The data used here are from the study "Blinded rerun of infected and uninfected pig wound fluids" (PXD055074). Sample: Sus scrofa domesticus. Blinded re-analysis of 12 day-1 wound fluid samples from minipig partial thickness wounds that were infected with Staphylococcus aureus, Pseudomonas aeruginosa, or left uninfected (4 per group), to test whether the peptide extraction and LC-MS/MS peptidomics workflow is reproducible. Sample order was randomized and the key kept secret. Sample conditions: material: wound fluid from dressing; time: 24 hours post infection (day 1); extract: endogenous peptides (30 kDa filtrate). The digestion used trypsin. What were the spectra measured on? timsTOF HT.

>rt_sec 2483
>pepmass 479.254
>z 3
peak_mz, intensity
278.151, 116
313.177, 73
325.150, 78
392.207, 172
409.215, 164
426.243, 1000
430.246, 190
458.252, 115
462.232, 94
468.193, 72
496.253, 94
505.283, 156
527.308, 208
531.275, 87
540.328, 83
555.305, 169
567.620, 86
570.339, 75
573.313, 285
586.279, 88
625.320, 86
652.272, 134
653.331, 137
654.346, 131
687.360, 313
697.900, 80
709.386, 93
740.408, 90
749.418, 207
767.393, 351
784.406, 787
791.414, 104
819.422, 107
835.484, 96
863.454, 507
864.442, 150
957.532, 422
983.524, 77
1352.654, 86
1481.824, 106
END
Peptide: GPRFPPPNFPGPR, probability 0.99
PTMs: none | Monoisotopic mass: 1434.7521 Da | Explained intensity: 59% | Cleavages seen: 6 of 12 | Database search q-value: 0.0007 | Measured neutral mass: 1434.740 Da | Stretches of unproven order: G1-F4, P10-R13
Fragment matches: y_4 426.243 | y_7 784.406 | b_8 863.454 | y_7-NH3 767.393 | y_6 687.360 | y_5 573.313 | a_5 527.308 | b_7 749.418 | b_5 555.305 | y_4-NH3 409.215 | y_8-NH3 864.442 | b_5^2 278.151 | b_4 458.252